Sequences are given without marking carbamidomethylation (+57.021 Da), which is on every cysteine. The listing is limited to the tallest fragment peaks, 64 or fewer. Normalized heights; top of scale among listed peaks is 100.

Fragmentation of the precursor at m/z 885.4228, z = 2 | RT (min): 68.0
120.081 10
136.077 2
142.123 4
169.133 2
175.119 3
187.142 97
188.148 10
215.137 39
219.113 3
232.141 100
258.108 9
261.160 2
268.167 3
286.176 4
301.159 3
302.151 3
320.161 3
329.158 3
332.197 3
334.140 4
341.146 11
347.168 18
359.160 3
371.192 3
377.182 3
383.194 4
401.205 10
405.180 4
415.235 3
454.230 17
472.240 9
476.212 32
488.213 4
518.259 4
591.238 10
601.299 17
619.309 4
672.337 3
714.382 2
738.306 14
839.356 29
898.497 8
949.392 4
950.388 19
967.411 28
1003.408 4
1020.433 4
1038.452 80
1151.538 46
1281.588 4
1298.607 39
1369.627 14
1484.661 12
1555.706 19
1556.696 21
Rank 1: TIADAFLAQTFDEN[+0.9840]GR
Certainty: firm, 99%
PTMs: deamidation on N14
Chemical formula: C77H116N20O28
Calculated monoisotopic mass: 1768.8268 Da
Precursor mass error: +2.4 ppm
Explained intensity: 93%
Cleavages seen: 14 of 15
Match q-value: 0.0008
Protein's organism: Brucella abortus
Fragment ions:
120.081 10 F immonium
136.077 2 ?
142.123 4 ?
169.133 2 ?
175.119 3 y1
187.142 97 a2
188.148 10 a2 isotope
215.137 39 b2
219.113 3 internal-AF
232.141 100 y2
258.108 9 internal-ADA
261.160 2 internal-FL
268.167 3 b3-18
286.176 4 b3
301.159 3 ?
302.151 3 ?
320.161 3 ?
329.158 3 y3-18
332.197 3 internal-AFL
334.140 4 internal-DAF
341.146 11 ?
347.168 18 y3
359.160 3 ?
371.192 3 internal-IADA
377.182 3 internal-QTF
383.194 4 b4-18
401.205 10 b4
405.180 4 internal-ADAF
415.235 3 ?
454.230 17 b5-18
472.240 9 b5
476.212 32 y4
488.213 4 ?
518.259 4 ?
591.238 10 y5
601.299 17 b6-18
619.309 4 b6
672.337 3 ?
714.382 2 b7-18
738.306 14 y6
839.356 29 y7
898.497 8 ?
949.392 4 y8-18
950.388 19 y8-17
967.411 28 y8
1003.408 4 ?
1020.433 4 y9-18
1038.452 80 y9
1151.538 46 y10
1281.588 4 y11-17
1298.607 39 y11
1369.627 14 y12
1484.661 12 y13
1555.706 19 y14
1556.696 21 y14 isotope

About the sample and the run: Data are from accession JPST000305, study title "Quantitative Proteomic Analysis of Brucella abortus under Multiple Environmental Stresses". organism=Brucella abortus. Conditions of this sample: strain: 104-M; material: cells. Proteins were cut into peptides with trypsin. Acquisition was done on Q Exactive.